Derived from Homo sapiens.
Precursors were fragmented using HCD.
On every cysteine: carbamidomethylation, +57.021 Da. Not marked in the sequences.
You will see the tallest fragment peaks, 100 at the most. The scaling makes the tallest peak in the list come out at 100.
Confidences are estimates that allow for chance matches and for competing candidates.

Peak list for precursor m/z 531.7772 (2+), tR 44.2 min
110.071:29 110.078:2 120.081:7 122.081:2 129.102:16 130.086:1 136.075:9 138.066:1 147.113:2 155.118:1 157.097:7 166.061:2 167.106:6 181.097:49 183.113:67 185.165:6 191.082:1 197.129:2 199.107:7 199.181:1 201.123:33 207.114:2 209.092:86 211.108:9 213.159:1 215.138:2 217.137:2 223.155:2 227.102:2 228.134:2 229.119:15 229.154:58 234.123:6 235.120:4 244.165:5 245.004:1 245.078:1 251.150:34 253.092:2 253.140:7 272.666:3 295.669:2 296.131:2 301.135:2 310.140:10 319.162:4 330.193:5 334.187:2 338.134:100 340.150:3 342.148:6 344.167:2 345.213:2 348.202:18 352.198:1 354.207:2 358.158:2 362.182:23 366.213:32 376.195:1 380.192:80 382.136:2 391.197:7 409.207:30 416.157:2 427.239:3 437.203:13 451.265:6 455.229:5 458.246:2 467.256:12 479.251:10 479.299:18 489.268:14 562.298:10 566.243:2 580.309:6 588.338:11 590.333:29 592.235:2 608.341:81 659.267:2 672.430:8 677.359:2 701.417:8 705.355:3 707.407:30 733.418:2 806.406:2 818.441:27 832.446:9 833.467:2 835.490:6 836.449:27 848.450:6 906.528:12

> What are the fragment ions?
229.154 → y2
366.213 → y3
479.299 → y4
608.341 → y5
707.407 → y6
354.207 → y6(2+)
836.449 → y7
467.256 → y8(2+)
227.102 → b2
348.202 → y3-H2O
590.333 → y5-H2O
295.669 → y5-H2O(2+)
818.441 → y7-H2O
458.246 → y8-H2O(2+)
209.092 → b2-H2O
338.134 → b3-H2O
437.203 → b4-H2O
566.243 → b5-H2O
199.107 → a2
201.123 → internal EV-CO
211.108 → internal EV-H2O
223.155 → internal LH-CO
229.119 → internal EV
235.120 → internal HP
251.150 → internal LH
340.150 → internal EVE-H2O
358.158 → internal EVE
362.182 → internal ELH-H2O
380.192 → internal ELH
705.355 → internal PEVELH
110.071 → imm H

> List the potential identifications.
1. EPEVELHPL (99%)